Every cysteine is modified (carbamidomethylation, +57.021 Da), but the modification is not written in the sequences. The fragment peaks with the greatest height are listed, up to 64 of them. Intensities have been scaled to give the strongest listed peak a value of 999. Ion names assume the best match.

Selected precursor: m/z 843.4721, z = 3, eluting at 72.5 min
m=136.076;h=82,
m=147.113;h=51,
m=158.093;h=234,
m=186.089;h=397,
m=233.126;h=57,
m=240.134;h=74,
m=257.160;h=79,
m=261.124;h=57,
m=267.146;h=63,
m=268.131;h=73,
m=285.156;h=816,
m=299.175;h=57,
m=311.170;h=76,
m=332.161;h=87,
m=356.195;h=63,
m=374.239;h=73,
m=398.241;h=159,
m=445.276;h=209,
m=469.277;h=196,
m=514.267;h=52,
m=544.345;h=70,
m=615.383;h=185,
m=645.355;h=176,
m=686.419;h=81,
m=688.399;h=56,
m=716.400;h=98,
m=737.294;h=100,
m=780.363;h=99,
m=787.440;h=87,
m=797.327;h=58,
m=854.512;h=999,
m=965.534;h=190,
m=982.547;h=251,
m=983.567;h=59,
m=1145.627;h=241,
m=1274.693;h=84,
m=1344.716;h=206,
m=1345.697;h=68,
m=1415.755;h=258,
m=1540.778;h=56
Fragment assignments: [(147.113, "y1 +K"), (374.239, "y3 +NL"), (445.276, "y4 +A"), (544.345, "y5 +V"), (615.383, "y6 +A"), (686.419, "y7 +A"), (854.512, "y9 +PA"), (1145.627, "y11 +YQ"), (1344.716, "y13 +AQ"), (1415.755, "y14 +A"), (186.089, "b2 +NA"), (285.156, "b3 +V"), (398.241, "b4 +I"), (469.277, "b5 +A"), (965.534, "y10-NH3"), (267.146, "b3-H2O"), (268.131, "b3-NH3"), (982.547, "b10-H2O"), (158.093, "a2"), (257.160, "a3"), (233.126, "int PY-CO"), (240.134, "int PAA"), (261.124, "int PY"), (311.170, "int PAAA"), (332.161, "int APY"), (356.195, "int AVAN"), (645.355, "int PYASLL"), (136.076, "immonium Y")]
Interpretation: NAVIAPYASLLAAQYQPAAAVANLK (prob. 99%)
Mods: none
Elemental formula: C116H186N30O33
Calculated monoisotopic mass: 2527.3799 Da
Precursor mass error: +5.8 ppm
Explained intensity: 86%
Cleavages seen: 14 of 24
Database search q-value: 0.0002
Organism: Brucella abortus
Measured neutral mass: 2527.394 Da
Order not shown by the fragments: N1-A2, P6-L11, A13-Q14, Y15-Q16, P17-A18, N23-L24

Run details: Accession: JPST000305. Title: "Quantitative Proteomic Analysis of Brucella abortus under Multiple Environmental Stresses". Sampled organism(s): Brucella abortus. Conditions of this sample: strain: 104-M; material: cells. Digestion protease: trypsin. Data were collected on Q Exactive.